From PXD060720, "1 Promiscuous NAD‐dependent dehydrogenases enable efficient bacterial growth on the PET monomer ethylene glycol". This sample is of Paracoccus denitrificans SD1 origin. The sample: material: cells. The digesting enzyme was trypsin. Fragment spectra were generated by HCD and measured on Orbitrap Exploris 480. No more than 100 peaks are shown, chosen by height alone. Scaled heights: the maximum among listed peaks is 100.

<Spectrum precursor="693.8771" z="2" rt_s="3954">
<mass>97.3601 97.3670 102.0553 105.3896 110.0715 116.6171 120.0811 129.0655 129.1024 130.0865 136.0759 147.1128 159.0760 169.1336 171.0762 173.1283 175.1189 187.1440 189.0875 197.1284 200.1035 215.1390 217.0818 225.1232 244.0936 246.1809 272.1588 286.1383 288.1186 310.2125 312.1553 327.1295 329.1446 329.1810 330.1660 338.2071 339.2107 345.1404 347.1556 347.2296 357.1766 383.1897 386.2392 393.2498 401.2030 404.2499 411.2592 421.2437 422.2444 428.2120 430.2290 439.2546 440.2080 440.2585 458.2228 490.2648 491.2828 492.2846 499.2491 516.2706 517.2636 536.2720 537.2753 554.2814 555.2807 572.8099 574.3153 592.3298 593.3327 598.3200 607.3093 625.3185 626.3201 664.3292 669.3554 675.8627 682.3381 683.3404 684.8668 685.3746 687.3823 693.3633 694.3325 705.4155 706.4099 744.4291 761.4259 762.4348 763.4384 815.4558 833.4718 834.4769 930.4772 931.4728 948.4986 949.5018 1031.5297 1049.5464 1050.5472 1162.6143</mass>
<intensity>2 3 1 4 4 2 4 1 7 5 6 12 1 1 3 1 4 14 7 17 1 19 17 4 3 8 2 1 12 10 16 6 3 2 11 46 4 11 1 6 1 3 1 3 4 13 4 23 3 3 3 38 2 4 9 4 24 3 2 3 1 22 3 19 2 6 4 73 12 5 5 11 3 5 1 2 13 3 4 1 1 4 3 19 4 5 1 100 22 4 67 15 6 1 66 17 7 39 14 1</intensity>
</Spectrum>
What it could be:
#1 (pyro)-QILTDAGITSGTVK (0.99)
Mods: cyclisation to pyroglutamate on the N-terminus
Elemental formula: C60H103N15O22
Mass error: -0.4 ppm
Share of listed intensity explained: 90%
Cleavages seen: 12 of 13
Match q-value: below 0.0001
Protein's organism: Paracoccus denitrificans
Measured neutral mass: 1385.740 Da
Peaks accounted for:
  129.0655 internal AG
  129.1024 y1-H2O
  130.0865 y1-NH3
  147.1128 y1
  159.0760 internal GT
  171.0762 internal TS-H2O
  187.1440 internal LT-CO
  189.0875 internal TS
  197.1284 a2
  215.1390 internal LT
  217.0818 internal TD
  225.1232 b2
  244.0936 internal DAG
  246.1809 y2
  272.1588 internal GIT
  288.1186 internal TDA
  310.2125 a3
  312.1553 internal LTD-H2O
  330.1660 internal LTD
  338.2071 b3
  339.2107 b3 isotope
  345.1404 internal TDAG
  347.1556 internal TSGT
  347.2296 y3
  357.1766 internal DAGI
  386.2392 y4-H2O
  401.2030 internal LTDA
  404.2499 y4
  411.2592 a4
  421.2437 b4-H2O
  422.2444 b4-H2O isotope
  439.2546 b4
  440.2585 b4 isotope
  491.2828 y5
  492.2846 y5 isotope
  516.2706 y11-H2O^2
  536.2720 b5-H2O
  537.2753 b5-H2O isotope
  554.2814 b5
  555.2807 b5 isotope
  572.8099 y12-H2O^2
  574.3153 y6-H2O
  592.3298 y6
  593.3327 y6 isotope
  607.3093 b6-H2O
  625.3185 b6
  626.3201 b6 isotope
  664.3292 b7-H2O
  682.3381 b7
  683.3404 b7 isotope
  684.8668 prec-H2O^2
  685.3746 prec-H2O^2 isotope
  705.4155 y7
  744.4291 y8-H2O
  762.4348 y8
  763.4384 y8 isotope
  815.4558 y9-H2O
  833.4718 y9
  834.4769 y9 isotope
  948.4986 y10
  949.5018 y10 isotope
  1031.5297 y11-H2O
  1049.5464 y11
  1050.5472 y11 isotope